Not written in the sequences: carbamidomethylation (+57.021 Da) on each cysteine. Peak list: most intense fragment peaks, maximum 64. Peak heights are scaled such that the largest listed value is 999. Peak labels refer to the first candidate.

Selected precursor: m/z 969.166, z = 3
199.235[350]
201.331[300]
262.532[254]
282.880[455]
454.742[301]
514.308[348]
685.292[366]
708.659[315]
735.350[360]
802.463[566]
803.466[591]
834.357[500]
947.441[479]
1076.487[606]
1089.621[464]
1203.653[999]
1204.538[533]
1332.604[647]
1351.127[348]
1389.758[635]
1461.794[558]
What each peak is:
y11	1203.65
b12	1332.60
y13	1389.76
b10	1076.49
y7	802.46
b11	1204.54
b8	834.36
b9	947.44
y10	1089.62
Best candidate: SSSESRAELEQQLASVNSTVAILQTEK
Posterior probability: 90%
Modified residues: none
Share of listed intensity explained: 54%
Source protein: General vesicular transport factor p115 (USO1, A0A671WUZ8)
Position in protein: 882-908
Taxon: Sparus aurata
Measured neutral mass: 2904.476 Da

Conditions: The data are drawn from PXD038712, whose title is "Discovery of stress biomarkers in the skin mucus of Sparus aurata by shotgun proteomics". The sample was obtained from Sparus aurata. Enzymatic digestion was performed using trypsin. Measurements were performed with Q Exactive as the instrument.